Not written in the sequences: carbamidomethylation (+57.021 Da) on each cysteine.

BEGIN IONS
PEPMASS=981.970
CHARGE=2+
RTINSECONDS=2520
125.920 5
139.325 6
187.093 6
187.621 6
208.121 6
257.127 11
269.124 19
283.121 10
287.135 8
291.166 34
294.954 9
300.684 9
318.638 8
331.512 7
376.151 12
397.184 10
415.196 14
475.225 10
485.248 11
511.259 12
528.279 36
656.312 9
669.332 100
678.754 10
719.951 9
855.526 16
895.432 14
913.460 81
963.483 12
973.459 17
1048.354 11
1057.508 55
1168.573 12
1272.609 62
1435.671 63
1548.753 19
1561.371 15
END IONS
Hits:
  GTQQIYSQGSPFPSGHSGK (prob. 0.99)
Chemical formula: C85H127N25O29 | Cleavages seen: 9 of 18 | Order not fixed by the main ion series: G1-Q3, S7-Q8, G9-S10, P11-F12, P13-S14, G15-H16, S17-K19
Assignments:
- QQ internal, 257.127
- b3-H2O, 269.124
- b3, 287.135
- y3, 291.166
- b4-H2O, 397.184
- b4, 415.196
- y5, 485.248
- b5-NH3, 511.259
- b5, 528.279
- y7, 669.332
- y9-H2O, 895.432
- y9, 913.460
- precursor-NH3^2, 973.459
- y11, 1057.508
- y13, 1272.609
- y14, 1435.671
- y15, 1548.753

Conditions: The sample analysed here came from Homo sapiens. Peptides were fragmented with HCD.